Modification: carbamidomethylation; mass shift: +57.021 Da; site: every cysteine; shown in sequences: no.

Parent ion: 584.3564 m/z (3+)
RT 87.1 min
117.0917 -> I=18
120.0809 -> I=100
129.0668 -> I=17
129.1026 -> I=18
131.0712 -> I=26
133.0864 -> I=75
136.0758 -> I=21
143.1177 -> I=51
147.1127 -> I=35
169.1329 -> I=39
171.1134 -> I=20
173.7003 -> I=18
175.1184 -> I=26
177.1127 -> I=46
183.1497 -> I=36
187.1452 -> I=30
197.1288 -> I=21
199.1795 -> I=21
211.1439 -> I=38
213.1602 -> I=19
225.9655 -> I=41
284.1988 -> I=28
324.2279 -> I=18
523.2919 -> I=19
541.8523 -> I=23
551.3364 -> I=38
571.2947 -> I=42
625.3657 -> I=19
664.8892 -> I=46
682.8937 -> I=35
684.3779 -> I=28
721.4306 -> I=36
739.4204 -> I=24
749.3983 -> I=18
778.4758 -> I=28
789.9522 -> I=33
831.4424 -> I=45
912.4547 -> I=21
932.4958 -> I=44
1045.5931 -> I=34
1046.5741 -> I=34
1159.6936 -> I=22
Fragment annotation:
ion	m/z
y(1) +R	175.12
y(5)	571.29
y(6) +L	684.38
y(7) +F	831.44
y(8) +T	932.50
y(9)++ +L	523.29
y(12)++ +AVL	664.89
y(13)++ +I	721.43
y(15)+++ +PL	551.34
b(2) +VP	197.13
a(2)	169.13
internal IAV	284.20
internal PLI	324.23
Imm-F	120.08
Proposed peptides:
1. VPLIAVLLTFLSHTAR - firm
Modified residues: none; Chemical formula: C83H139N21O20; Calculated monoisotopic mass: 1750.0505 Da; Error: -1.8 ppm; Intensity explained: 39%; Bonds covered: 10 of 15; Precursor neutral mass: 1750.047 Da

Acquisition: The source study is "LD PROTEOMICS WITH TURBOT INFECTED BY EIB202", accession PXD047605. The biological source of the sample is Scophthalmus maximus. The sample: material: liver lipid droplets; time: 48 hours post-injection; treatment: PBS injection (control). The proteins were cleaved with trypsin. Which instrument and fragmentation? Q Exactive HF and HCD.